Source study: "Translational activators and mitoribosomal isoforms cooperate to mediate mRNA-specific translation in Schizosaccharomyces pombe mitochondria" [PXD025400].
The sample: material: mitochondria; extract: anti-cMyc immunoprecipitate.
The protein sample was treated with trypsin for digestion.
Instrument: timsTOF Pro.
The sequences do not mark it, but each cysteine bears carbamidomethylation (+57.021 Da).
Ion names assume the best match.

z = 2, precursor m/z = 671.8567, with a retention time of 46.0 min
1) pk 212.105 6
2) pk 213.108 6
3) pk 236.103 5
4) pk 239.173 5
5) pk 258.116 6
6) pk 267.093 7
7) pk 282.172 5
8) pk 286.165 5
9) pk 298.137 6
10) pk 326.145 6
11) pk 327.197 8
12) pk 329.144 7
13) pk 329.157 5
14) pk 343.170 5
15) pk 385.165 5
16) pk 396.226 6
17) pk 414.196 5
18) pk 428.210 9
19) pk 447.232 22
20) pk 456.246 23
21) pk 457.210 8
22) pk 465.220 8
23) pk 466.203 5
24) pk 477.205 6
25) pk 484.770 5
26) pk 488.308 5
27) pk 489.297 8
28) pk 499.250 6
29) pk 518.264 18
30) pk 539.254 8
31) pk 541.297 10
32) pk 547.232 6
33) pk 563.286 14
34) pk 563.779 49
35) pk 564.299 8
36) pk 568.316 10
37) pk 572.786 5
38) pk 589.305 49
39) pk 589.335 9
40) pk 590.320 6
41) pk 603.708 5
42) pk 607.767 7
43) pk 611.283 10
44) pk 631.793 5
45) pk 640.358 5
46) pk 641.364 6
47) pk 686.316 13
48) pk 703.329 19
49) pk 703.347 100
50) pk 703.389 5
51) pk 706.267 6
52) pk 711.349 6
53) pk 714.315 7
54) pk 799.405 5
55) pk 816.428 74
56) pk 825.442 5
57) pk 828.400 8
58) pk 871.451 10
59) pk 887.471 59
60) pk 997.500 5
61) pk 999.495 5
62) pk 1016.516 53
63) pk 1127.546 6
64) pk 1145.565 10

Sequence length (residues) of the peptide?
Its length is 13 residues.

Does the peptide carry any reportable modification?
No modifications to list.

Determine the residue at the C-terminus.
The residue is arginine (R).

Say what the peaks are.
447.232 [y4], 518.264 [y5 +A], 589.305 [y6 +A], 703.347 [y7 +N], 816.428 [y8 +L], 887.471 [y9 +A], 1016.516 [y10 +E], 572.786 [y11^2+ +Q], 327.197 [b3 +VVQ], 456.246 [b4 +E], 640.358 [b6 +AL], 825.442 [b8 +NA], 343.170 [y3-NH3], 686.316 [y7-NH3], 799.405 [y8-NH3], 999.495 [y10-NH3], 1127.546 [y11-NH3], 563.779 [y11-H2O^2+], 329.144 [int QEA], 428.210 [int VQEA]

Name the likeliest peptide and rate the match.
VVQEALNAASQGR
Assignment confidence: high, 99%

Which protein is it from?
Leptomycin B resistance protein pmd1 (pmd1, P36619), residues 1296 to 1308.